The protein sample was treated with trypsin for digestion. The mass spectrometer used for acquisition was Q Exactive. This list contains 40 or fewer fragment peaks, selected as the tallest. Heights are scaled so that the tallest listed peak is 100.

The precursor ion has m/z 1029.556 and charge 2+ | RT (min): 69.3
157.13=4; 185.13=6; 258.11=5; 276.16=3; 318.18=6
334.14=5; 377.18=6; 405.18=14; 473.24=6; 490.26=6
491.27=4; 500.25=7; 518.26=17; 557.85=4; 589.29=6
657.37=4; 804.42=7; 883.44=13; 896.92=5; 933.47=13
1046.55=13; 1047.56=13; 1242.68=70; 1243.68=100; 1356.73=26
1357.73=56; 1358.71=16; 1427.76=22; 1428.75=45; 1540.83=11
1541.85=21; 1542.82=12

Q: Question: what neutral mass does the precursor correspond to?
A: Result 2057.097 Da; calc: (m/z − 1.00728) × 2.

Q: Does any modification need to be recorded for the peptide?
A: No modification to report.

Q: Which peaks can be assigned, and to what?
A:
mz,ion
276.16,y2
804.42,y6
933.47,y7
1046.55,y8
1242.68,y10
1356.73,y11
1427.76,y12
1540.83,y13
185.13,b2
518.26,b5
500.25,b5-H2O
157.13,a2
490.26,a5
258.11,internal-AEG
318.18,internal-GFL
334.14,internal-EGF
405.18,internal-AEGF
1047.56,y8 isotope
1243.68,y10 isotope
1541.85,y13 isotope

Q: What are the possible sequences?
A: IAEGFLANPVIEQWTITR (confidence 0.99)